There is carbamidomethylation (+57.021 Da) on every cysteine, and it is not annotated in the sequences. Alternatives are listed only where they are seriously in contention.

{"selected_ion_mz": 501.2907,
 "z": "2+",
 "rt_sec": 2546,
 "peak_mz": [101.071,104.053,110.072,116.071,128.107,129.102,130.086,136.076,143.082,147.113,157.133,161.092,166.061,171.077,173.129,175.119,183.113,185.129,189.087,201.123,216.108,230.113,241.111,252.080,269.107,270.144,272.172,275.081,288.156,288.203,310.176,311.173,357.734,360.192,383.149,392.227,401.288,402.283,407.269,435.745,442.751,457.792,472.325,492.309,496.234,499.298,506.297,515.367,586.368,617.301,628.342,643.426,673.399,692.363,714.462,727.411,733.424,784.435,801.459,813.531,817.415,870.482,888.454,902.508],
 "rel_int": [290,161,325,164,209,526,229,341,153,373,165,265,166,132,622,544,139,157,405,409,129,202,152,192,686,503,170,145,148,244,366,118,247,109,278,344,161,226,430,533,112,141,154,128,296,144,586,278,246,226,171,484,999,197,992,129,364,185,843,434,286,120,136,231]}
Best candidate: VTQSNAILR [almost certain]
Modified residues: none
Molecular formula: C42H76N14O14
Mass error: +0.3 ppm
Peak identities:
y1 +R	175.119
y2 +L	288.203
y3 +I	401.288
y4 +A	472.325
y5 +N	586.368
y6 +S	673.399
y7 +Q	801.459
y8 +T	902.508
b2 +VT	201.123
y7-NH3	784.435
y7-H2O++	392.227
y8-H2O++	442.751
b2-H2O	183.113
b3-H2O	311.173
a2	173.129
imm. Q	101.071
Likely also present: MHNIPVYK, 2+, precursor 501.27. Ions: y1 147.113, b2 269.107, y2 310.176, b3 383.149, b4 496.234, y4 506.297, y6 733.424, y7 870.482

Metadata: The sample is from Mus musculus. Proteins were digested with trypsin. Fragmentation was carried out by HCD, with Q Exactive HF-X as the instrument.